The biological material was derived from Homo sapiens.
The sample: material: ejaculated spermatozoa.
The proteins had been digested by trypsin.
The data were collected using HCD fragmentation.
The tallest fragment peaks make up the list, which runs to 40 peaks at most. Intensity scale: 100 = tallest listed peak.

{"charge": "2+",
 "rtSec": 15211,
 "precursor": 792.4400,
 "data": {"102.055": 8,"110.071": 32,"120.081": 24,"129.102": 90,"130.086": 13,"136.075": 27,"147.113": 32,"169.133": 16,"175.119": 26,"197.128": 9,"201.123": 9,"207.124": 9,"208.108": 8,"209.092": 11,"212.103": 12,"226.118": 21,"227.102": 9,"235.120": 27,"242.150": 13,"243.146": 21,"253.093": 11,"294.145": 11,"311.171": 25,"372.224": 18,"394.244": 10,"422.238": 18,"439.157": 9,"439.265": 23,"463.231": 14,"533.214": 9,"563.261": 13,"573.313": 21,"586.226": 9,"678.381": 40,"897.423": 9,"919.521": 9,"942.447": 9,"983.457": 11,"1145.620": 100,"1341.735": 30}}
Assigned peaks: y1 +K (147.11) | y6 (678.38) | y8 +LQ (919.52) | y10 +PE (1145.62) | y10(2+) (573.31) | y12 +PV (1341.74) | b2 +KN (243.15) | b4 +PV (439.27) | y1-H2O (129.10) | y1-NH3 (130.09) | b2-NH3 (226.12) | b4-NH3 (422.24) | PV-CO internal (169.13) | PV internal (197.13) | PE-H2O internal (209.09) | NP internal (212.10) | PE internal (227.10) | LQ internal (242.15) | NPV internal (311.17) | imm. E (102.06) | imm. Y (136.08)
ID: KNPVPELQPASYLK
How sure: high, 90%
Competing matches: none
Mods: none | Monoisotopic mass: 1582.8719 Da